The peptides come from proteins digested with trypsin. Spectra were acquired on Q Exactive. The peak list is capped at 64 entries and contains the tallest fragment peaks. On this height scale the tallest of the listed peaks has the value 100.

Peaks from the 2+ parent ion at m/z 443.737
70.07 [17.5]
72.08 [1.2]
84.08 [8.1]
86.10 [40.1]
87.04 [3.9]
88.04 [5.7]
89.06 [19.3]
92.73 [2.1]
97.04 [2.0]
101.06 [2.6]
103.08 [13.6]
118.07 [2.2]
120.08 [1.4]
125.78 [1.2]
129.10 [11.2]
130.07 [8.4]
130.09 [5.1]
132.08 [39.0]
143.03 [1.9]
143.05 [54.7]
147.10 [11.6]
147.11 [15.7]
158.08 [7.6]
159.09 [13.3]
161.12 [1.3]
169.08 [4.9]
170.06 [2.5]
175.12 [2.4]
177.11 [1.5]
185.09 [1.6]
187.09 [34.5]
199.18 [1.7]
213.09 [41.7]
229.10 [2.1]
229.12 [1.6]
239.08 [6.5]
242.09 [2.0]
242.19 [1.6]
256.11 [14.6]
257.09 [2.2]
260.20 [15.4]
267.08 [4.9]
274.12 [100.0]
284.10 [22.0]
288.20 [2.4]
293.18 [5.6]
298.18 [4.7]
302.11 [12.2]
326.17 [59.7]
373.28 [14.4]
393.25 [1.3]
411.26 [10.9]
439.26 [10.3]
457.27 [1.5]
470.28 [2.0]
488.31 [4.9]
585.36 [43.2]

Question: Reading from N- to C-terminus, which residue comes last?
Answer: It is lysine (K).

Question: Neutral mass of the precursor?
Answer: Neutral mass: 885.459 Da; formula: (m/z − 1.00728) × 2.

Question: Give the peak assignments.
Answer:
147.11: y1 +K
260.20: y2 +L
373.28: y3 +L
488.31: y4 +D
585.36: y5 +P
293.18: y5^2
302.11: b2 +DW
129.10: y1-H2O
130.09: y1-NH3
242.19: y2-H2O
284.10: b2-H2O
88.04: a1
274.12: a2
185.09: internal PD-CO
213.09: internal PD
229.12: internal DL
326.17: internal PDL
439.26: internal PDLL
70.07: imm. P
84.08: imm. K-NH3
86.10: imm. L/I
159.09: imm. W

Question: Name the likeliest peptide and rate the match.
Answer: DWPDLLK
Probability: 98%
Not ruled out: none

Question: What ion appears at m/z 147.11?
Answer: The ion y1 gives the peak at m/z 147.11; it corresponds to the last residue (K), charge 1+.

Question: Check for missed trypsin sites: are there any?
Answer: It has none.

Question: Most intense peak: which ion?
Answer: The peak at m/z 274.12 is the ion a2, which here means the first 2 residues (DW), charge 1+, minus CO.